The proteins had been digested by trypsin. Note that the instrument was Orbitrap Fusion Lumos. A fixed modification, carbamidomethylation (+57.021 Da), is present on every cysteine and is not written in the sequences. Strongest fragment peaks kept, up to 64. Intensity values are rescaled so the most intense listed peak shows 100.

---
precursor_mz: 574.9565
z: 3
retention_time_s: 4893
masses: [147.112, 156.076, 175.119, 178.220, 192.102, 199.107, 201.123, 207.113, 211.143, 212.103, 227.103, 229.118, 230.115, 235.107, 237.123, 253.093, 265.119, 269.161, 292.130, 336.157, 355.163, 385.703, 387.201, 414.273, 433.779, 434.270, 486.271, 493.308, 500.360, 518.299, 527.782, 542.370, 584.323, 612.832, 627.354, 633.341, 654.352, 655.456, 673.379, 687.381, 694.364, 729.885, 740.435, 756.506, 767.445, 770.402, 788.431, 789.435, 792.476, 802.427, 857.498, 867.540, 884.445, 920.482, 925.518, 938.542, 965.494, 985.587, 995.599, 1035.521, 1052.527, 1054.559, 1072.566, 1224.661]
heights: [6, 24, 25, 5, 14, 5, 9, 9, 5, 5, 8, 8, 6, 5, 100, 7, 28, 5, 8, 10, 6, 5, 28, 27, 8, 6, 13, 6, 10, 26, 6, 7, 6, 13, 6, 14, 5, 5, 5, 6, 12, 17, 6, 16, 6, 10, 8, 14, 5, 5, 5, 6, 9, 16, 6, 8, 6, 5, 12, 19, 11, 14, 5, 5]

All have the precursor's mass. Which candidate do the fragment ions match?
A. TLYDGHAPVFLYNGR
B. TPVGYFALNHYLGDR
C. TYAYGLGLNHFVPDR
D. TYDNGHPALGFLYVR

C fits best. Ion types: b and y; matched: 1 for A, 2 for B, 16 for C and 5 for D.

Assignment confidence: almost certain
Peak labels: y(1) = 175.119 | internal-YA-CO = 207.113 | internal-YA = 235.107 | a(2) = 237.123 | b(2) = 265.119 | internal-AYG = 292.130 | b(3) = 336.157 | y(6)++ = 385.703 | y(3) = 387.201 | y(4) = 486.271 | y(9)++ = 527.782 | y(10)++ = 584.323 | y(11)++ = 612.832 | y(5) = 633.341 | y(12)++ = 694.364 | y(13)++ = 729.885 | y(6) = 770.402 | y(7) = 884.445 | y(9) = 1054.559 | y(11) = 1224.661